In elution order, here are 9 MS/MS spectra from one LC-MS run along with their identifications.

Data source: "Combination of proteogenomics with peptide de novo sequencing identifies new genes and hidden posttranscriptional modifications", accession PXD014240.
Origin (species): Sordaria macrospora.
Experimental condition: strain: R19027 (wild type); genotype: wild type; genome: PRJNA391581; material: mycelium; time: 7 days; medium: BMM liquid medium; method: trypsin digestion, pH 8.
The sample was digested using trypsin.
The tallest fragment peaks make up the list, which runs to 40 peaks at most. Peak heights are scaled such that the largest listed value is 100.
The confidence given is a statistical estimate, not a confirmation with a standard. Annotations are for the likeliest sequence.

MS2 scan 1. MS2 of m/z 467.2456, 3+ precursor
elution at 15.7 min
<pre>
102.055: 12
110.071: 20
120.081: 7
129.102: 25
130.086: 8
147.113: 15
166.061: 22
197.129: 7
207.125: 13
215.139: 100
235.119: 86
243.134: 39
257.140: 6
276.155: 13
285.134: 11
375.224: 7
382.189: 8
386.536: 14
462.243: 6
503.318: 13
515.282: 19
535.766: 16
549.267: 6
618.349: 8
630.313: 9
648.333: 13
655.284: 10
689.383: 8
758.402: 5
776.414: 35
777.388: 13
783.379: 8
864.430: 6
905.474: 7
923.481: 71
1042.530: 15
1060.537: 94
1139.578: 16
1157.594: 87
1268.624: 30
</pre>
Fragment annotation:
y1 +K 147.11
y2 +E 276.16
y3 +V 375.22
y4 +K 503.32
y5 +D 618.35
y6 +A 689.38
y7 +S 776.41
y8 +F 923.48
y8^2 462.24
y9 +H 1060.54
y10 +P 1157.59
y10^3 386.54
b2 +LE 243.13
y1-H2O 129.10
y1-NH3 130.09
y7-H2O 758.40
y8-H2O 905.47
y9-H2O 1042.53
y10-H2O 1139.58
y11-H2O 1268.62
a2 215.14
int(PH-CO) 207.13
int(PH) 235.12
int(HF-CO) 257.14
int(HF) 285.13
int(PHF) 382.19
int(PHFSAD) 655.28
Imm-E 102.06
Imm-H 110.07
Imm-F 120.08
Match: LEPHFSADKVEK
How sure: 0.99
Bonds covered: 10 of 11
Observed mass: 1398.715 Da

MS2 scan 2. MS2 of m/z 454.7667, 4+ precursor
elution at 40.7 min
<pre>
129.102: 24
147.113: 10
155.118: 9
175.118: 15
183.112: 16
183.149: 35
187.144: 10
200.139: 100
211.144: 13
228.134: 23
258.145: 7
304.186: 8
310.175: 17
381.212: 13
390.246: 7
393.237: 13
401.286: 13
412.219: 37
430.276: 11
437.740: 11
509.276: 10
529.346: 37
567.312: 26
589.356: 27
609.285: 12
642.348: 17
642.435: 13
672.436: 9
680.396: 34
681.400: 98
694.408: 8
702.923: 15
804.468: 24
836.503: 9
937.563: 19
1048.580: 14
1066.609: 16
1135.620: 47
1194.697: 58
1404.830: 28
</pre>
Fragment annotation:
y1 +R 175.12
y3 +IL 401.29
y4 +Q 529.35
y5 +I 642.44
y6^2 +H 390.25
y7 +G 836.50
y8 +T 937.56
y9 +E 1066.61
y10 +K 1194.70
y12 +PI 1404.83
y12^2 702.92
b2 +PL 211.14
b4 +SN 412.22
b5 +P 509.28
y9-H2O 1048.58
y12-NH3^2 694.41
a2 183.15
Match: PLSNPIKETGHIQILR
How sure: 0.99
Bonds covered: 12 of 15
Observed mass: 1815.038 Da

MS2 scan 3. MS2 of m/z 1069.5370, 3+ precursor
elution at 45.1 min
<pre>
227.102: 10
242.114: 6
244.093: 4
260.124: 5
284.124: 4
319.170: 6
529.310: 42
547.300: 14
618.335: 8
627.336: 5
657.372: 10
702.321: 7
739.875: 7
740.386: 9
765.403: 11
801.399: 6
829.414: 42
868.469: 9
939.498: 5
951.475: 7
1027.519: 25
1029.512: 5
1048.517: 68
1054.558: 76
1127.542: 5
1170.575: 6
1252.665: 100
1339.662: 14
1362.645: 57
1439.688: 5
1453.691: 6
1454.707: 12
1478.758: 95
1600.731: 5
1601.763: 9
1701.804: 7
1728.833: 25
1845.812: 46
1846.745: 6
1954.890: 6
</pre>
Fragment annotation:
y3 +SGR 319.17
y5 +PL 529.31
y6 +Q 657.37
y10 1054.56
y12 +PT 1252.67
y14 +PE 1478.76
y14^2 739.88
b3 +STA 260.12
b9 829.41
b11 +PT 1027.52
b14 +PSQ 1339.66
b15 +N 1453.69
b17 +FQ 1728.83
y9-H2O 939.50
b3-H2O 242.11
int(PE) 227.10
int(PSQNFQ) 702.32
Match: STAAAEAARPTPSQNFQPEPTPSNVQPLSGR
How sure: 0.90
Bonds covered: 11 of 30
Observed mass: 3205.589 Da

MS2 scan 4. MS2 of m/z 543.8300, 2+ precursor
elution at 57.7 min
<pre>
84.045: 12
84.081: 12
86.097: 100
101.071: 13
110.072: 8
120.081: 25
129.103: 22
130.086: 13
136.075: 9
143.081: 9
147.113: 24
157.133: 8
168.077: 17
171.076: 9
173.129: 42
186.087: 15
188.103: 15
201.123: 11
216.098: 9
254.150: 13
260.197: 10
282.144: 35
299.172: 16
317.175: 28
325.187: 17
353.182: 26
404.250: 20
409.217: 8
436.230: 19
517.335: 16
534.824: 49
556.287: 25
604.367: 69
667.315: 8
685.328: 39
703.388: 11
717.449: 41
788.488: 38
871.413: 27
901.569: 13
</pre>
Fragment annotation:
y1 +K 147.11
y2 +L 260.20
y4 +GS 404.25
y5 +L 517.34
y6 +S 604.37
y7 +L 717.45
y8 +A 788.49
y9 +L 901.57
b2 +QG 186.09
b3 +L 299.17
y1-H2O 129.10
y1-NH3 130.09
b2-H2O 168.08
b3-NH3 282.14
b4-NH3 353.18
a1 101.07
p-H2O^2 534.82
int(LS-CO) 173.13
int(LS) 201.12
Imm-Q-NH3 84.05
Imm-K-NH3 84.08
Imm-L/I 86.10
Match: QGLALSLGSLK
How sure: 0.99
Bonds covered: 8 of 10
Observed mass: 1085.645 Da

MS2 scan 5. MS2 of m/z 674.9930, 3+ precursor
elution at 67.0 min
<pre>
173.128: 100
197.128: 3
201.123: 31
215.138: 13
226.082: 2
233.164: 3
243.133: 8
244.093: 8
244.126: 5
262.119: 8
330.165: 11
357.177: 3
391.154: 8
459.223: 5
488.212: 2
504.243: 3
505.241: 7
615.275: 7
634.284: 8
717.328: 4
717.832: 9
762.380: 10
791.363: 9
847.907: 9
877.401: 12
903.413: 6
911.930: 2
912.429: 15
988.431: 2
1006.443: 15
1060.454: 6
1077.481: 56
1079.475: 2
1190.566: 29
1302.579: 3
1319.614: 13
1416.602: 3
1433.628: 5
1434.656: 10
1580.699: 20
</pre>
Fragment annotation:
y2 +D(-18.01)K 244.13
y4 +NF 505.24
y5 +E 634.28
y6 +K 762.38
y7 +D 877.40
y8 +E 1006.44
y9 +A 1077.48
y10 +I 1190.57
y11 +E 1319.61
y12 +N 1433.63
y12^2 717.33
y13 +F 1580.70
y15^2 +EL 911.93
b2 +SL 201.12
b3 +E 330.17
y4-NH3 488.21
y8-H2O 988.43
y9-NH3 1060.45
y11-NH3 1302.58
y12-NH3 1416.60
y15-NH3^2 903.41
a2 173.13
int(LE-CO) 215.14
int(NE-H2O) 226.08
int(LE) 243.13
int(NE) 244.09
int(FN) 262.12
int(NEI) 357.18
int(ELFN) 504.24
Match: SLELFNEIAEDKENFD(-18.01)K
How sure: 0.90
Bonds covered: 13 of 16
Observed mass: 2021.957 Da

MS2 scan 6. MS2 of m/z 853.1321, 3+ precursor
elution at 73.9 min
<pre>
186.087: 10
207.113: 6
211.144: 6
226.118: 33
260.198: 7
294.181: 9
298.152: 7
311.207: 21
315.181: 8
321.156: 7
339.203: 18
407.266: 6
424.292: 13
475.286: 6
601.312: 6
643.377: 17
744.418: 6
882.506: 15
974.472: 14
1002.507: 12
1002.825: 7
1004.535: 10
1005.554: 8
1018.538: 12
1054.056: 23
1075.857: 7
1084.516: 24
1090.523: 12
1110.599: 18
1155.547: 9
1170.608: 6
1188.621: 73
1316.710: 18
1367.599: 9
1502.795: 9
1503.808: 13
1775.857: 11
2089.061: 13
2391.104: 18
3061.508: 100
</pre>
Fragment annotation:
y2 +LK 260.20
y6 643.38
y7 +T 744.42
y9 +PY 1004.54
y11 +PS 1188.62
y12 +K 1316.71
y13 +W 1502.80
b3 +GPA 226.12
b4 +L 339.20
y11-H2O 1170.61
y19-NH3 2089.06
a4 311.21
y13 iso1 1503.81
Match: GPALLAGNTFIWKPSPYTPNTALK
How sure: 0.90
Bonds covered: 9 of 23
Observed mass: 2556.374 Da

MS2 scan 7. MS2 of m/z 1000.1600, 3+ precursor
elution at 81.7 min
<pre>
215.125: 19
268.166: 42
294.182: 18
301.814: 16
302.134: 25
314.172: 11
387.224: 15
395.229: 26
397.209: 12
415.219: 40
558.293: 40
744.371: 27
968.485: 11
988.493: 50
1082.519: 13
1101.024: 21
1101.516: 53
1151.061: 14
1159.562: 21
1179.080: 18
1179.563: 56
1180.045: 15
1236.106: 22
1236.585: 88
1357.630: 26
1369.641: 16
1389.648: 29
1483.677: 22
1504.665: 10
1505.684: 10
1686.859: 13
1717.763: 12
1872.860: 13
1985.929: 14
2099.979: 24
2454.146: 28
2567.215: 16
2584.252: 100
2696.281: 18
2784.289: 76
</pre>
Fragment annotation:
y2 +FK 294.18
y3 +T 395.23
y4 +Y 558.29
y5 +W 744.37
y7 +PF 988.49
y9 +GN 1159.56
y11 +TE 1389.65
y12 +D 1504.67
y15 +RPD 1872.86
y16 +L 1985.93
y17 +N 2099.98
y18^2 +T 1101.02
y20^2 +GV 1179.08
y22 +LN 2584.25
b4 415.22
y21-NH3 2454.15
y22-NH3 2567.22
y23-NH3 2696.28
b3-H2O 268.17
b4-H2O 397.21
a4 387.22
int(TAE) 302.13
int(AEL) 314.17
Match: LTAELNGVTNLRPDDTEGNPFWYTFK
How sure: 0.99
Bonds covered: 14 of 25
Observed mass: 2997.458 Da

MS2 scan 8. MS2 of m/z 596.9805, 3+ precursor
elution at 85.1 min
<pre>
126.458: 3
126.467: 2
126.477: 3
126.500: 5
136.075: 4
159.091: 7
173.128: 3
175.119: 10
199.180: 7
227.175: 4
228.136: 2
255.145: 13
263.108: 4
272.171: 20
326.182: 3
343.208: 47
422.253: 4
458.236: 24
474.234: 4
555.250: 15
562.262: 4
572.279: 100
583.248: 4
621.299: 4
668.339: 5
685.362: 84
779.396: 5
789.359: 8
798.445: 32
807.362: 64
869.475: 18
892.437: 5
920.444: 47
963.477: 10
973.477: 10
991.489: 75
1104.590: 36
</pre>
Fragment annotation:
y1 +R 175.12
y2 +P 272.17
y3 +A 343.21
y4 +D 458.24
y5 +N 572.28
y6 +L 685.36
y7 +L 798.45
y8 +A 869.48
b4 474.23
b5 +F 621.30
b7 +GE 807.36
b8 +L 920.44
b9 +A 991.49
y2-NH3 255.15
y3-NH3 326.18
y5-NH3 555.25
y6-NH3 668.34
b7-H2O 789.36
b9-H2O 973.48
int(LL-CO) 199.18
int(LL) 227.18
int(LN) 228.14
Match: (+26.02)-KGDFFGELALLNDAPR
How sure: 0.85
Other contenders: none of these 0.15
Bonds covered: 11 of 15
Observed mass: 1787.920 Da

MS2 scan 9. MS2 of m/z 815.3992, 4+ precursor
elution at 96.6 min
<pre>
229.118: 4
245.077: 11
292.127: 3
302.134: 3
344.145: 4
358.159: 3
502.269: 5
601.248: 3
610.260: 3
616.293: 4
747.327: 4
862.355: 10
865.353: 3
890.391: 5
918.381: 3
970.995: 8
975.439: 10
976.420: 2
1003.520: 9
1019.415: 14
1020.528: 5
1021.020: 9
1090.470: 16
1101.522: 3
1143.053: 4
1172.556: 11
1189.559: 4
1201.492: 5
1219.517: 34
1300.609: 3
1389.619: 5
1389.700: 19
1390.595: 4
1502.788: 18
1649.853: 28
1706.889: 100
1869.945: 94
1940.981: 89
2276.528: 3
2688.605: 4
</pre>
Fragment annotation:
y8 1003.52
y8^2 502.27
y12 1389.70
y13 +L 1502.79
y14 +F 1649.85
y15 +G 1706.89
y16 +Y 1869.95
y17 +A 1940.98
y17^2 971.00
y18^2 +V 1020.53
b3 +AET 302.13
b6 +GKE 616.29
b7 +M 747.33
b8 +D 862.36
b9 +L 975.44
b10 +D 1090.47
b11 +E 1219.52
b11^2 610.26
b13 +VA 1389.62
y9-NH3 1101.52
y10-NH3 1172.56
b11-H2O 1201.49
b11-H2O^2 601.25
int(DL) 229.12
int(DE) 245.08
int(AYG) 292.13
int(DLD) 344.15
int(LDE) 358.16
Match: AETGKEMDLDEVAYGFLTVAN(+0.98)ETMTRPIR
How sure: 0.98
Bonds covered: 14 of 28
Observed mass: 3257.568 Da